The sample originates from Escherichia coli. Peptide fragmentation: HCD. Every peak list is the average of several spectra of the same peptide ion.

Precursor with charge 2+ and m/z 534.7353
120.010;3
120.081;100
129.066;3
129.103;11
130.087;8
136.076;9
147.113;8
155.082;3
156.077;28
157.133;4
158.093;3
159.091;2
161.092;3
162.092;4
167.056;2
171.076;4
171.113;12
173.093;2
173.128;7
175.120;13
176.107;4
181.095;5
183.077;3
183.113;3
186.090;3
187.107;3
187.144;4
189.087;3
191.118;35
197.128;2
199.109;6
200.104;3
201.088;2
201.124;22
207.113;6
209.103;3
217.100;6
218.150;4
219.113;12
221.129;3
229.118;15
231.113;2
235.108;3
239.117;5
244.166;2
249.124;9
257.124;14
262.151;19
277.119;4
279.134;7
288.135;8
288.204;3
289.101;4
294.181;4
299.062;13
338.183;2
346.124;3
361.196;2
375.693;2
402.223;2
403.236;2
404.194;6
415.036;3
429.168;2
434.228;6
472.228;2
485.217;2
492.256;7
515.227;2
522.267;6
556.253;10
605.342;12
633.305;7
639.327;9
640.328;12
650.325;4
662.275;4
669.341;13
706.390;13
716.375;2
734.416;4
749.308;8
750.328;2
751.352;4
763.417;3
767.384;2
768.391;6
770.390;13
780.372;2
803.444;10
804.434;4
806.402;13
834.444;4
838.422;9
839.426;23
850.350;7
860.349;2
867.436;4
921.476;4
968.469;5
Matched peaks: 156.077 [y1 +H], 257.124 [y2 +T], 404.194 [y3 +F], 662.275 [y5 +EE], 749.308 [y6 +S], 850.350 [y7 +T], 219.113 [b2 +AF], 239.117 [y2-H2O], 515.227 [y4-H2O], 191.118 [a2], 346.124 [internal-SEE], 120.081 [imm F]
Peptide: AFTSEEFTH 0.99
PTMs: none
Molecular formula: C48H65N11O17
Intensity explained: 30%
Residues whose order the peaks leave open: A1-F2